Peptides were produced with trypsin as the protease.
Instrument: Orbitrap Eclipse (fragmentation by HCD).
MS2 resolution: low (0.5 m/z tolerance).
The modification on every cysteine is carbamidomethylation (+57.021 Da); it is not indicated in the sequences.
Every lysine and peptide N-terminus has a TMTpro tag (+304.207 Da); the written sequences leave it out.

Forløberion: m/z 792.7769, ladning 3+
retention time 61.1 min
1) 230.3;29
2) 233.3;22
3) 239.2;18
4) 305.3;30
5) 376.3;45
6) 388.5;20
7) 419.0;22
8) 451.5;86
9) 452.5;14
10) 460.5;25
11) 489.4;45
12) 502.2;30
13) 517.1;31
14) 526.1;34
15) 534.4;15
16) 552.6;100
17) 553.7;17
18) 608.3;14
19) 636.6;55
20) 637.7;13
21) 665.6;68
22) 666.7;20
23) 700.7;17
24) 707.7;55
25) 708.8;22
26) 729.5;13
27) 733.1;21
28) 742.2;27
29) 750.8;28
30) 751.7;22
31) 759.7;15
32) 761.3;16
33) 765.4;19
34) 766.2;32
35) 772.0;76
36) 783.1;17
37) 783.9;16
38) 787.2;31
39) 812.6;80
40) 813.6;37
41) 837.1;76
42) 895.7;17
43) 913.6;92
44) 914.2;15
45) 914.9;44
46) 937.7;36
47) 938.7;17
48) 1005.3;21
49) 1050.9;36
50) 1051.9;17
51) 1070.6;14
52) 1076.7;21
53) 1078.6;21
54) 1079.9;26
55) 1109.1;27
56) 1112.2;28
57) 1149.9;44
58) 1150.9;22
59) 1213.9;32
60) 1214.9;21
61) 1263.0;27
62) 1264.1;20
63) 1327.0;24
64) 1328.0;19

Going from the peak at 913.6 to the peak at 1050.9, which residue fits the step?
The residue mass of histidine (H) is 137.1, which matches the gap of 137.3.

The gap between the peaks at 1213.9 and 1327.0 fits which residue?
For a gap of 113.1, the match is leucine or isoleucine (L/I), with residue mass 113.1.

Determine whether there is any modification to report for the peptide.
Yes. To be listed: oxidation on M7.

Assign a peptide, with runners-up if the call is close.
ALFAETM[+15.9949]ELHTFLTK - 99%

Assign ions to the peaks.
376.3 b1 | 451.5 y1 | 452.5 y1 13C | 489.4 b2 | 526.1 y6²⁺ | 552.6 y2 | 553.7 y2 13C | 636.6 b3 | 637.7 b3 13C | 665.6 y3 | 666.7 y3 13C | 707.7 b4 | 708.8 b4 13C | 783.1 b11²⁺ | 787.2 precursor-H2O³⁺ | 812.6 y4 | 813.6 y4 13C | 895.7 y5-H2O | 913.6 y5 | 937.7 b6 | 938.7 b6 13C | 1050.9 y6 | 1051.9 y6 13C | 1213.9 b8 | 1214.9 b8 13C | 1327.0 b9 | 1328.0 b9 13C

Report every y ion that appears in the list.
y1, y2, y3, y4, y5 and y6.

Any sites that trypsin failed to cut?
No site was missed.

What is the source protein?
Protein spire homolog 1 (Spire1, Q52KF3), residues 65 to 79.